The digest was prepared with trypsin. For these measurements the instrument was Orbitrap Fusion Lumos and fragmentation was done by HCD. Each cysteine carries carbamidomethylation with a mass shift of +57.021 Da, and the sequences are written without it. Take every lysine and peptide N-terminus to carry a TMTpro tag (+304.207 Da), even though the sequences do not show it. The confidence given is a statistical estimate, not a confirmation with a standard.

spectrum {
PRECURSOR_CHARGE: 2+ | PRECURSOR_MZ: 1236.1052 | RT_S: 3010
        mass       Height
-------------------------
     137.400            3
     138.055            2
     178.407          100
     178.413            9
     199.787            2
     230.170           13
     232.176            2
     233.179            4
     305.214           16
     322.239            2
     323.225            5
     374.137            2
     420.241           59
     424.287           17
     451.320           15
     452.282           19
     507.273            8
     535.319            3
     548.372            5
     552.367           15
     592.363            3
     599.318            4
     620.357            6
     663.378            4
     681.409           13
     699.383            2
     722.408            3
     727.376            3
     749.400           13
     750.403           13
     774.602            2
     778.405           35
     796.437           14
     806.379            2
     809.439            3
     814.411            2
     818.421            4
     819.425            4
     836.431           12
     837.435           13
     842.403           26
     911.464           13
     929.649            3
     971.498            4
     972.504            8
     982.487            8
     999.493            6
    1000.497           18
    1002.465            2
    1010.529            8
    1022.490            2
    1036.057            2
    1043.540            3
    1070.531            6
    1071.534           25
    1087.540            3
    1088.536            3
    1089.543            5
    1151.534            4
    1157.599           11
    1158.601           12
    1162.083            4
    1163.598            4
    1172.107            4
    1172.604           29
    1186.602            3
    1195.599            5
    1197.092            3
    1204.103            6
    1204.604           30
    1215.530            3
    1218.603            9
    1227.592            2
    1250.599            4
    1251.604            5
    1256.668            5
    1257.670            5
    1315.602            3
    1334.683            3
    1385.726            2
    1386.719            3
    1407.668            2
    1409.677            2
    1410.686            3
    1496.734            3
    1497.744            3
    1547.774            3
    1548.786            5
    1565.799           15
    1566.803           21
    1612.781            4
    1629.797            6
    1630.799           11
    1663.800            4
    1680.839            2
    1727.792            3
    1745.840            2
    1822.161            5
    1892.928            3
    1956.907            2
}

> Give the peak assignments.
{"451.32": "y1", "552.37": "y2", "681.41": "y3", "796.44": "y4", "911.46": "y5", "1010.53": "y6", "1157.60": "y7", "1256.67": "y8", "1629.80": "y11", "452.28": "b1", "599.32": "b2", "727.38": "b3", "842.40": "b4", "1215.53": "b7", "1565.80": "y11-CH4SO", "1612.78": "y11-NH3", "1727.79": "y12-NH3", "535.32": "b2-CH4SO", "663.38": "b3-CH4SO", "778.41": "b4-CH4SO", "1022.49": "b6-CH4SO", "1151.53": "b7-CH4SO", "1250.60": "b8-CH4SO", "1496.73": "b10-CH4SO", "424.29": "a1", "699.38": "a3", "814.41": "a4", "1204.10": "prec-CH4SO(2+)", "1227.59": "prec-NH3(2+)", "374.14": "int PM(+15.99)E", "305.21": "tag ion", "1158.60": "y7 isotope", "1251.60": "b8-CH4SO isotope", "1257.67": "y8 isotope", "1497.74": "b10-CH4SO isotope", "1566.80": "y11-CH4SO isotope", "1630.80": "y11 isotope"}

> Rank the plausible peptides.
FM(+15.99)QDPM(+15.99)EVFVDDETK
Estimated confidence: 0.99
Also possible: none found